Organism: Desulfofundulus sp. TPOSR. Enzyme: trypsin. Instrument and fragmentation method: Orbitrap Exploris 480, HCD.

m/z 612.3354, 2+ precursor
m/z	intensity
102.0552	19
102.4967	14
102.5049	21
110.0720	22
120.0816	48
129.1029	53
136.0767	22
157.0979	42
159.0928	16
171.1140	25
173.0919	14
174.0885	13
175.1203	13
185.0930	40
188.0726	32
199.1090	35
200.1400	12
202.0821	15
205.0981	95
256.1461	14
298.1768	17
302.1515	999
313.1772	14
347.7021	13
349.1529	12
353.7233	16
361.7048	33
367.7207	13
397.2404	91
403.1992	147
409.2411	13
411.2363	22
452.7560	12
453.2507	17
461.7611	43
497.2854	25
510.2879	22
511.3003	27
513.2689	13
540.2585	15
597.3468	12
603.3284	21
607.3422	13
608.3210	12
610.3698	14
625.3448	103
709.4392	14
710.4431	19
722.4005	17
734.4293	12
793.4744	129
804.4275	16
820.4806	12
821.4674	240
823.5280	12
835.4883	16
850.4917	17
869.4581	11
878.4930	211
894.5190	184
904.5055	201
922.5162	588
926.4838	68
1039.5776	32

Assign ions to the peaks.
y1 +W = 205.0981 | y2 +P = 302.1515 | y3 +T = 403.1992 | y7 = 869.4581 | y8 +G = 926.4838 | y9 +I = 1039.5776 | b2 +SP = 185.0930 | b3 +I = 298.1768 | b5 +GR = 511.3003 | b6 +N = 625.3448 | b6++ = 313.1772 | b7 +P = 722.4005 | b7++ = 361.7048 | b8 +V = 821.4674 | b8++ = 411.2363 | b9 +T = 922.5162 | b9++ = 461.7611 | b10++ +P = 510.2879 | b6-NH3 = 608.3210 | b9-H2O = 904.5055 | b9-H2O++ = 452.7560 | b9-NH3++ = 453.2507 | a2 = 157.0979 | a6 = 597.3468 | a8 = 793.4744 | a9 = 894.5190 | precursor-H2O++ = 603.3284 | int. IG = 171.1140 | int. TP = 199.1090 | imm. W = 159.0928

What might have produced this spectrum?
#1 SPIGRNPVTPW (99%)

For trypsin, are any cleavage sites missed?
1, C-terminal to R5.